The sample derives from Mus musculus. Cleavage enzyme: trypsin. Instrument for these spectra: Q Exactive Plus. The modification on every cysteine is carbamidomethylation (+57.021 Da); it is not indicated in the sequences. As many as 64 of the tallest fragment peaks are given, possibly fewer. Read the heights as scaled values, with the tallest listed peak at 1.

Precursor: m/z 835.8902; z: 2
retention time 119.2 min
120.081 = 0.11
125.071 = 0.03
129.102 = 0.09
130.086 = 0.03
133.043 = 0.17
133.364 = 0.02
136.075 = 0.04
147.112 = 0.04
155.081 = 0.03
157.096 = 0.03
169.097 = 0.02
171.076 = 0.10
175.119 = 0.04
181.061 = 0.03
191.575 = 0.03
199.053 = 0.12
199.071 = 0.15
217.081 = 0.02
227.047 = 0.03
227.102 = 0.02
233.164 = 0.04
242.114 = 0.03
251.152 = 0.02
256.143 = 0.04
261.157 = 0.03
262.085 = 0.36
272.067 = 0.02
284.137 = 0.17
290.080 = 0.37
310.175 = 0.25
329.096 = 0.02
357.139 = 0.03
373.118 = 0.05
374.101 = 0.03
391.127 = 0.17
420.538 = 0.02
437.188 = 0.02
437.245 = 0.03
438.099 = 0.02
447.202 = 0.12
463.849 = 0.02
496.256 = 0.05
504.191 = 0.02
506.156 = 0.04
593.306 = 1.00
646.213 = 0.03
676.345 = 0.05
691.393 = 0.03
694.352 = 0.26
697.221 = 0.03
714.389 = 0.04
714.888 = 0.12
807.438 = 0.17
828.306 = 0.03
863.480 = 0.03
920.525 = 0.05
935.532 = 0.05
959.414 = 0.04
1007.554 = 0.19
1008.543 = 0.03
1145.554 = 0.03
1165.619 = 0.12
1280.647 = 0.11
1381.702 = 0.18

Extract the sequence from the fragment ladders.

With m/z 835.8902 and charge 2+, the precursor has a neutral mass of 1669.766 Da.

y series, reading in from the C-terminus, initial value water plus a proton (19.018):
y1 147.112: +128.094 = K
y2 310.175: +163.063 = Y
y3 496.256: +186.081 = W
y4 593.306: +97.050 = P
y5 694.352: +101.046 = T
y6 807.438: +113.086 = L/I
y7 920.525: +113.087 = L/I
y8 1007.554: +87.029 = S
y10 1165.619: +158.065 = maybe A + S, or G + T; order not shown
y11 1280.647: +115.028 = D
y12 1381.702: +101.055 = T
From the last y ion up to MH+: 289.07 = maybe C(+57.02) + E; order not shown

Here is the b series, read from the N-terminus and starting from a proton (1.007):
b2 290.080: +289.073 = maybe C(+57.02) + E; order not shown
b3 391.127: +101.047 = T
b4 506.156: +115.029 = D

Result: <gap 289.073>TD<gap 158.065>SLLTPWYK, incomplete where a mass is shown. Any L could be I.

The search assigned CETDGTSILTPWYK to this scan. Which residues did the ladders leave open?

C[Carbamidomethyl]E weighs 289.073, for the gap of 289.073.
GT weighs 158.069, for the gap of 158.065.
The whole peptide comes to 1669.766 Da, against 1669.766 measured.

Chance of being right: 99%
Ion assignments: 129.102 is y1-H2O; 130.086 is y1-NH3; 133.043 is a1; 136.075 is imm. Y; 147.112 is y1; 199.071 is int. TD-H2O; 217.081 is int. TD; 256.143 is int. PW-CO; 262.085 is a2; 272.067 is b2-H2O; 284.137 is int. PW; 290.080 is b2; 310.175 is y2; 373.118 is b3-H2O; 391.127 is b3; 447.202 is int. PWY; 496.256 is y3; 506.156 is b4; 593.306 is y4; 646.213 is b6-H2O; 676.345 is y5-H2O; 694.352 is y5; 807.438 is y6; 920.525 is y7; 959.414 is b9-H2O; 1007.554 is y8; 1165.619 is y10; 1280.647 is y11; 1381.702 is y12